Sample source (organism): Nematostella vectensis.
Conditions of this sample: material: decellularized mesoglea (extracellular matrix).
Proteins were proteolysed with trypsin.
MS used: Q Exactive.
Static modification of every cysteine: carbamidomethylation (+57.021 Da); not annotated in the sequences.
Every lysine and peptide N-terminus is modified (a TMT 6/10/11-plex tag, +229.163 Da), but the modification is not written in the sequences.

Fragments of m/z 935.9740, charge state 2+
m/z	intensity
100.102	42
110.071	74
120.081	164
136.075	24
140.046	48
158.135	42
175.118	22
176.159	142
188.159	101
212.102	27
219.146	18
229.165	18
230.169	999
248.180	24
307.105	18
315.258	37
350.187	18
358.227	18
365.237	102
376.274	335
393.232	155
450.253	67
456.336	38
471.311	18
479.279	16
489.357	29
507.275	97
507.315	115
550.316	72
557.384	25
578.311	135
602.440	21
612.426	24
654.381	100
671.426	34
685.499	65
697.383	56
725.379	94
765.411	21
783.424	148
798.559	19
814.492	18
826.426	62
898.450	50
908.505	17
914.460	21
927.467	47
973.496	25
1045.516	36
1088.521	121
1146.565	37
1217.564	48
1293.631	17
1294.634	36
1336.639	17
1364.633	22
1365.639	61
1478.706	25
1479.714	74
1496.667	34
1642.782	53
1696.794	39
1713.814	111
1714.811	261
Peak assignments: y1 376.274; y2 507.315; y3 654.381; y4 783.424; y5 898.450; y6 1045.516; y7 1146.565; y8 1293.631; y11 1478.706; b1 393.232; b2 450.253; b3 507.275; b4 578.311; b5 725.379; b6 826.426; b7 973.496; b8 1088.521; b9 1217.564; b10 1364.633; y4-H2O 765.411; a1 365.237; a3 479.279; a4 550.316; a5 697.383; a10 1336.639; precursor-NH3^2 927.467; F immonium 120.081; Y immonium 136.075; cleaved tag 230.169
ID: YGGAFTFDEFMK (confidence 99%)
Elemental formula: C83[13C]8H129N15[15N]2O23S; Mass error: -2.3 ppm; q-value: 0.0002; Protein's organism: Nematostella vectensis; Residues the ladder does not order: none